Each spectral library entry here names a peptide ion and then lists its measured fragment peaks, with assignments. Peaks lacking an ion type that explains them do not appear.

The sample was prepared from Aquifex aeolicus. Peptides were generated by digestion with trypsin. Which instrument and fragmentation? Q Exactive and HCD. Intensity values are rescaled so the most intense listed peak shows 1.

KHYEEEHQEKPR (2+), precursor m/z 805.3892
741.341 [1.000] y11++
1344.615 [0.662] y10
1181.551 [0.255] y9
672.812 [0.242] y10++
796.882 [0.236] precursor-NH3++
266.160 [0.172] b2
796.381 [0.159] precursor-H2O++
400.265 [0.141] y3
272.171 [0.139] y2
794.427 [0.133] y6
1052.508 [0.131] y8
1210.522 [0.106] b9
429.222 [0.090] b3
923.467 [0.086] y7
657.364 [0.079] y5
732.836 [0.075] y11-H2O++ isotope
1338.606 [0.070] b10
301.128 [0.058] int(HY)
529.309 [0.056] y4
816.348 [0.055] b6
788.361 [0.048] a6
1481.658 [0.048] y11
732.337 [0.046] y11-H2O++
953.406 [0.044] b7
687.304 [0.043] b5
273.133 [0.042] int(HY-CO)
411.212 [0.041] b3-H2O
248.149 [0.040] b2-H2O
175.119 [0.034] y1
1327.591 [0.031] y10-NH3
255.145 [0.025] y2-NH3
1164.531 [0.024] y9-NH3
558.268 [0.022] b4
249.133 [0.019] b2-NH3
Assignment confidence: very high